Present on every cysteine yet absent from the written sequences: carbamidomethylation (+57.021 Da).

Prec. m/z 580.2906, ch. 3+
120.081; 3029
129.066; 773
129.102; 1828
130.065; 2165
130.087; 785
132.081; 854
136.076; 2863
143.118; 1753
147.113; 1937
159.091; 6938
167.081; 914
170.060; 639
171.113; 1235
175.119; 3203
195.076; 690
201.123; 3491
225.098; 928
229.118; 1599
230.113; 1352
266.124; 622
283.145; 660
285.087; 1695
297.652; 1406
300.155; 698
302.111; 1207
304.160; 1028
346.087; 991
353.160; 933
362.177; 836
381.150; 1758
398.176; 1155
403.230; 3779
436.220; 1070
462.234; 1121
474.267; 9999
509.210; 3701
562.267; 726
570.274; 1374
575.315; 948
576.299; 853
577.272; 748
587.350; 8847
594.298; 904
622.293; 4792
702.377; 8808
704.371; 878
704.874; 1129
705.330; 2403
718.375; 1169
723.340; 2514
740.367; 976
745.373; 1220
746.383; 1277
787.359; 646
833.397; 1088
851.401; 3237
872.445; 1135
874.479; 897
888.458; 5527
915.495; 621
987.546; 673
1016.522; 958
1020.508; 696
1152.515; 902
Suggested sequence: GADHQITQWDLAVER 0.99
Intensity explained: 68%
Identified fragments:
120.081; 3029 unassigned
129.066; 773 b2
129.102; 1828 unassigned
130.065; 2165 unassigned
130.087; 785 unassigned
132.081; 854 unassigned
136.076; 2863 unassigned
143.118; 1753 int. AV-CO
147.113; 1937 unassigned
159.091; 6938 immonium W
167.081; 914 unassigned
170.060; 639 unassigned
171.113; 1235 int. AV
175.119; 3203 y1
195.076; 690 unassigned
201.123; 3491 int. DL-CO
225.098; 928 unassigned
229.118; 1599 int. DL
230.113; 1352 int. TQ
266.124; 622 int. HQ
283.145; 660 unassigned
285.087; 1695 unassigned
297.652; 1406 unassigned
300.155; 698 int. DLA
302.111; 1207 int. WD
304.160; 1028 y2
346.087; 991 unassigned
353.160; 933 unassigned
362.177; 836 b7^2
381.150; 1758 b4
398.176; 1155 unassigned
403.230; 3779 y3
436.220; 1070 y7-NH3^2
462.234; 1121 unassigned
474.267; 9999 y4
509.210; 3701 b5
562.267; 726 unassigned
570.274; 1374 unassigned
575.315; 948 unassigned
576.299; 853 unassigned
577.272; 748 unassigned
587.350; 8847 y5
594.298; 904 a6
622.293; 4792 b6
702.377; 8808 y6
704.371; 878 unassigned
704.874; 1129 unassigned
705.330; 2403 b7-H2O
718.375; 1169 unassigned
723.340; 2514 b7
740.367; 976 unassigned
745.373; 1220 unassigned
746.383; 1277 unassigned
787.359; 646 unassigned
833.397; 1088 b8-H2O
851.401; 3237 b8
872.445; 1135 unassigned
874.479; 897 unassigned
888.458; 5527 y7
915.495; 621 unassigned
987.546; 673 unassigned
1016.522; 958 y8
1020.508; 696 unassigned
1152.515; 902 b10

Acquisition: The material is from Homo sapiens. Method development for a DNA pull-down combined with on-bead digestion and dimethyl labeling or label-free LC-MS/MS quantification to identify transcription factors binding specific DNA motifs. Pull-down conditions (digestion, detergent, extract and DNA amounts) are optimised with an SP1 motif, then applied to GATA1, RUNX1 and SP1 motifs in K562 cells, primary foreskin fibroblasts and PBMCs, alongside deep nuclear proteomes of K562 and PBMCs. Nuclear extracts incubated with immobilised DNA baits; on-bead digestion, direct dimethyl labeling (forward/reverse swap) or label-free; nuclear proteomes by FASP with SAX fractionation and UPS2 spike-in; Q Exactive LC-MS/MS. Sample conditions: material: peripheral blood mononuclear cell nuclear extract; treatment: none (nuclear proteome); extract: nuclear extract, FASP digest; method: label-free, SAX fractionation; fraction: SAX pH 6. The experiment used HCD for fragmentation.